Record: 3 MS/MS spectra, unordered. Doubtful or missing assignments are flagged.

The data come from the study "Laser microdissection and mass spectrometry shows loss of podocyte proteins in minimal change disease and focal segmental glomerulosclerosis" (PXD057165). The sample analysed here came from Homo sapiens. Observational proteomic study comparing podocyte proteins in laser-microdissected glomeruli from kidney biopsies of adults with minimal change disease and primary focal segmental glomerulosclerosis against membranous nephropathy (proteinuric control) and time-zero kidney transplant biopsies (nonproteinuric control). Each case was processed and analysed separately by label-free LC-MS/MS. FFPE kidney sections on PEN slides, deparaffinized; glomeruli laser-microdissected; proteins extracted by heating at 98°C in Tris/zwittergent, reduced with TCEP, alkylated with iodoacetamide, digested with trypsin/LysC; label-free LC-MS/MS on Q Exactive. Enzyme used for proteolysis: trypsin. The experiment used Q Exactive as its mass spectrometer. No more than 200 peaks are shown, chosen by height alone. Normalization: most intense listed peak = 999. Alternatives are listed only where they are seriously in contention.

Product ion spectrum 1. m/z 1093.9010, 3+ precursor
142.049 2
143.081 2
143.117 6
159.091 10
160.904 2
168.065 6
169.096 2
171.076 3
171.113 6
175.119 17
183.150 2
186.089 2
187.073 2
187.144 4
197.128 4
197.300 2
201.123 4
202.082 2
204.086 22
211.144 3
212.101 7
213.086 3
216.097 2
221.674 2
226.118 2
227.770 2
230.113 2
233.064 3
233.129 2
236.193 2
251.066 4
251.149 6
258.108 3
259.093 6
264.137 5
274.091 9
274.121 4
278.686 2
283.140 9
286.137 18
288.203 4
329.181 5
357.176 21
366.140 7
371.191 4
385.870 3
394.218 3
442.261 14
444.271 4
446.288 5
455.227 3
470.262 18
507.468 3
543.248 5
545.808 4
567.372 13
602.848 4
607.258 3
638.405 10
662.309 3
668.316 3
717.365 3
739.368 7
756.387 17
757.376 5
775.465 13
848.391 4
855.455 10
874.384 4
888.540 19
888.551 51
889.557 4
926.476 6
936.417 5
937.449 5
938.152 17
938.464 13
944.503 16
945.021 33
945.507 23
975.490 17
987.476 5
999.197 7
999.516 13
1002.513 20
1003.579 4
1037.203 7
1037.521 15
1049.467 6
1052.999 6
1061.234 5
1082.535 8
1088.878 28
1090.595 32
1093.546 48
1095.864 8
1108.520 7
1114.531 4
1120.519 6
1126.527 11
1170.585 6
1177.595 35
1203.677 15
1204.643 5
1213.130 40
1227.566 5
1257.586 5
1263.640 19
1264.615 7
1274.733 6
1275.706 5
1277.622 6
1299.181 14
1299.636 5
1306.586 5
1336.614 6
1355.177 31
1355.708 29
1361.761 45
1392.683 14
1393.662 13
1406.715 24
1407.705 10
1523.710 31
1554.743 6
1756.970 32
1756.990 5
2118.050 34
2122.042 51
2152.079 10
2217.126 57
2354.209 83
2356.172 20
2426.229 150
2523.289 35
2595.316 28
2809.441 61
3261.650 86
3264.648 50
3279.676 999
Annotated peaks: {"175.119": "y(1)+ +R", "288.203": "y(2)+ +L", "567.372": "y(4)+ +HK[+14.0157]", "638.405": "y(5)+ +A", "775.465": "y(6)+ +H", "888.551": "y(7)+ +L", "1003.579": "y(8)+ +D", "1090.595": "y(9)+ +S", "545.808": "y(9)++", "1203.677": "y(10)+ +L", "1274.733": "y(11)+ +A", "1361.761": "y(12)+ +S", "1756.970": "y(16)+", "944.503": "y(17)++ +M", "2118.050": "y(19)+ +DD", "2217.126": "y(20)+ +V", "2354.209": "y(21)+ +H", "1177.595": "y(21)++", "1213.130": "y(22)++ +A", "2595.316": "y(24)+ +AV", "1355.177": "y(25)++ +N", "1037.203": "y(29)+++", "171.113": "b(2)+ +VA", "286.137": "b(3)+ +D", "357.176": "b(4)+ +A", "470.262": "b(5)+ +L", "756.387": "b(8)+ +TNA", "855.455": "b(9)+ +V", "926.476": "b(10)+ +A", "1277.622": "b(13)+ +HVD", "1392.683": "b(14)+ +D", "1523.710": "b(15)+ +M", "668.316": "b(7)-NH3+", "739.368": "b(8)-NH3+", "143.117": "a(2)+", "329.181": "a(4)+", "442.261": "a(5)+", "3279.676": "parent+", "258.108": "int ADA", "283.140": "int PNA", "371.191": "int ADAL", "889.557": "y(7)+ 13C"}
Top candidate: VADALTNAVAHVDDMPNALSALSDLHAHK[+14.0157]LR
Estimated probability: 0.85
Monoisotopic mass: 3278.6830 Da | Intensity explained: 61%

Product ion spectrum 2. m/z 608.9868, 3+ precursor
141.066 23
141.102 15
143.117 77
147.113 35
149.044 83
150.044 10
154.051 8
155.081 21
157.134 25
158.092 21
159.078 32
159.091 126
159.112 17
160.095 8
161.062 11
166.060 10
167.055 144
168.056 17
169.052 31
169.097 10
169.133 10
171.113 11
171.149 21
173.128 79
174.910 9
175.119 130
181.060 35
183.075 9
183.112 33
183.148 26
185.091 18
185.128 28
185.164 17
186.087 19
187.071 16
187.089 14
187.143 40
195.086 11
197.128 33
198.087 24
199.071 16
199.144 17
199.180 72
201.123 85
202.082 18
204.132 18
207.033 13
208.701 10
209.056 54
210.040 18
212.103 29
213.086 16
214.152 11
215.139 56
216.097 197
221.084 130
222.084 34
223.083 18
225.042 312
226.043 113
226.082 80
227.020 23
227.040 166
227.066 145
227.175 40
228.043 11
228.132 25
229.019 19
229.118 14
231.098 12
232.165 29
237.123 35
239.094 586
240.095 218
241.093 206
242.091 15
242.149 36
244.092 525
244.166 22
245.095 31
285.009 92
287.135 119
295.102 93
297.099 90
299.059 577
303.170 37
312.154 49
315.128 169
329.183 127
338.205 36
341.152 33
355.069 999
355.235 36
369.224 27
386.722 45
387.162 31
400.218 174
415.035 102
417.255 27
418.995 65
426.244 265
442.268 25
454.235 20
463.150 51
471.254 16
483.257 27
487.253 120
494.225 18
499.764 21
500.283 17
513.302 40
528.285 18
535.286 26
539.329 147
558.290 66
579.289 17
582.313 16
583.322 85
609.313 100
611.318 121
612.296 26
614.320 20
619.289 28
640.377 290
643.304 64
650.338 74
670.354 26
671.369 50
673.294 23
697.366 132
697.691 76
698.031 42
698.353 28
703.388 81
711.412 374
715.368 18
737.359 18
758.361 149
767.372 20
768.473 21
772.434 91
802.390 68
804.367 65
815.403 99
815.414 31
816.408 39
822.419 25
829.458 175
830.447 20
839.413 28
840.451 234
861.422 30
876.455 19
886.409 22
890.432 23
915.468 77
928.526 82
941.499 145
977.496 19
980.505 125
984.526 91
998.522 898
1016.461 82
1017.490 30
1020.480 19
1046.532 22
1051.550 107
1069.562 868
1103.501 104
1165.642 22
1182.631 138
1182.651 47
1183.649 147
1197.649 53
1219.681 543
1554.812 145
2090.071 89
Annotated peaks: -
Top candidate: none found

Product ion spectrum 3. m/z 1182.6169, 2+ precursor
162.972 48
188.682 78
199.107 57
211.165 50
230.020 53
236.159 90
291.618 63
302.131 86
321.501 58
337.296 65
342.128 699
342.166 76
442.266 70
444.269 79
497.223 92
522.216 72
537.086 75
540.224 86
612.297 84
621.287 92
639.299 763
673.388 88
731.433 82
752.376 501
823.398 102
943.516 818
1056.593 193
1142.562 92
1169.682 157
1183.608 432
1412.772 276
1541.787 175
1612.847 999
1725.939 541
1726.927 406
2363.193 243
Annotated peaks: {"673.388": "y(7)+", "943.516": "y(11)+", "1056.593": "y(12)+ +L", "1169.682": "y(13)+ +L", "1412.772": "y(15)+ +NE", "1541.787": "y(16)+ +E", "1612.847": "y(17)+ +A", "1725.939": "y(18)+ +I", "342.128": "b(3)+ +PED", "540.224": "b(5)+ +PT", "639.299": "b(6)+ +V", "752.376": "b(7)+ +I", "522.216": "b(5)-H2O+", "621.287": "b(6)-H2O+", "199.107": "a(2)+"}
Top candidate: PEDPTVIAENELLGAAAAIEAAAK
Estimated probability: 0.90
Monoisotopic mass: 2363.2220 Da | Intensity explained: 69%